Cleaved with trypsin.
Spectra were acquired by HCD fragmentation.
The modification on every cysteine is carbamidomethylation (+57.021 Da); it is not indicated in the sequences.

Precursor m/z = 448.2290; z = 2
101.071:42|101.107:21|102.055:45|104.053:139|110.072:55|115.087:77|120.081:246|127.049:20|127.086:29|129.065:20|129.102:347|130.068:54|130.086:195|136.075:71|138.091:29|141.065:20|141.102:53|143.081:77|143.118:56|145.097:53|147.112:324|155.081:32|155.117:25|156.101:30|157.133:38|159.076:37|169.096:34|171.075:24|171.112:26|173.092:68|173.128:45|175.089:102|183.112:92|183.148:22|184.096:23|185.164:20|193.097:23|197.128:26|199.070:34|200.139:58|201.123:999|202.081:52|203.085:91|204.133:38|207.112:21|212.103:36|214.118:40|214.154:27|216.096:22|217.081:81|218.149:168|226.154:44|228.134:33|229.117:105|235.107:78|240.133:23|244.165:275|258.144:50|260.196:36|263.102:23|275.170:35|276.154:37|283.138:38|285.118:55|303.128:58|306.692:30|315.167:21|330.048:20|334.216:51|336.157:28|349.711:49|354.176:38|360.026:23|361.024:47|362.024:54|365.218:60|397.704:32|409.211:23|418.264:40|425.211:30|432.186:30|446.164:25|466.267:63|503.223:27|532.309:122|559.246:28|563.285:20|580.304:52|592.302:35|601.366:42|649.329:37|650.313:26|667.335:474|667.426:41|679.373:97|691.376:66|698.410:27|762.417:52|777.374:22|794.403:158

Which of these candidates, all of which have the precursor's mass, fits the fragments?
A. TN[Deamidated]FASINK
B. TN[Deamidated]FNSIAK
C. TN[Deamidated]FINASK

B, which is TN[Deamidated]FNSIAK. b and y ions with a match: 6 for A, 8 for B and 6 for C.

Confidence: fairly high
Fragment annotation: 201.123 (y2-NH3+), 129.102 (y1-H2O+), 147.112 (y1+), 120.081 (imm(F)), 130.086 (y1-NH3+), 218.149 (y2+), 794.403 (y7+), 532.309 (y5+), 679.373 (y6+), 217.081 (b2+), 200.139 (y2-H2O+), 258.144 (y5-NH3++), 418.264 (y4+), 199.070 (b2-H2O+), 397.704 (y7++), 336.157 (a3+), 777.374 (y7-NH3+), 101.107 (imm(K)), 315.167 (internal-NSI)
Apparently also in the isolation window: DLSNTFAK, 2+, precursor 448.23. Ions: 229.117 (b2+), 365.218 (y3+), 466.267 (y4+), 580.304 (y5+), 667.335 (y6+)